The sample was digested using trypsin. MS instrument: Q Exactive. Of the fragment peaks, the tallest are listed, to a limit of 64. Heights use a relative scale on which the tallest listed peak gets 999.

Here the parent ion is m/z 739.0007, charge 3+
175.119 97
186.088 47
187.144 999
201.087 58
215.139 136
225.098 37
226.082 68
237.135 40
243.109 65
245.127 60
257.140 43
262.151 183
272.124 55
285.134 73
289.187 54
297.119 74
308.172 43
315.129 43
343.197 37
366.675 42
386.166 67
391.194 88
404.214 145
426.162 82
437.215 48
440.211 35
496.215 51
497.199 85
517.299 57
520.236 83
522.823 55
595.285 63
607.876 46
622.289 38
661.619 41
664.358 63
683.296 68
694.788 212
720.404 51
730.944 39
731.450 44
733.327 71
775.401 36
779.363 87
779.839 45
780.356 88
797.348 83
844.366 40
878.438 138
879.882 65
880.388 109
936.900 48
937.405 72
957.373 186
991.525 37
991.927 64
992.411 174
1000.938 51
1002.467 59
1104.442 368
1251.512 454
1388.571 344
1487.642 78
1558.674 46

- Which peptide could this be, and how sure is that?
  * TIQNAEAVHFFC[+57.0215]NYEESR: confident, 99%

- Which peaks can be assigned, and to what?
  187.144 a2+, 1251.512 y9+, 1104.442 y8+, 1388.571 y10+, 694.788 y10++, 957.373 y7+, 262.151 y2+, 992.411 y16-NH3++, 215.139 b2+, 880.388 y14++ iso1, 175.119 y1+, 391.194 y3+, 797.348 y6+, 520.236 y4+, 1487.642 y11+, 297.119 int(NAE-H2O), 285.134 int(HF), 937.405 y15++ iso1, 733.327 precursor-NH3+++, 683.296 y5+, 386.166 int(NAEA), 879.882 y14++, 243.109 int(QN), 991.927 y16-H2O++, 245.127 y2-NH3+, 201.087 int(AE), 272.124 int(AEA), 1000.938 y16++, 936.900 y15++, 437.215 int(EAVH), 186.088 int(NA), 1558.674 y12+, 779.839 y12++, 308.172 int(AVH), 257.140 int(HF-CO), 315.129 int(NAE), 844.366 y13++, 237.135 int(VH), 343.197 b3+, 440.211 b4-NH3+

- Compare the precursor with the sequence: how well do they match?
  Taking 739.0006 as the calculated m/z, the error equals +0.1 ppm.

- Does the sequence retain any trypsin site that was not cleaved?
  None.

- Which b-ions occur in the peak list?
  b2 and b3.

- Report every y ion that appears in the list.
  y1, y2, y3, y4, y5, y6, y7, y8, y9, y10, y11, y12, y13, y14, y15 and y16.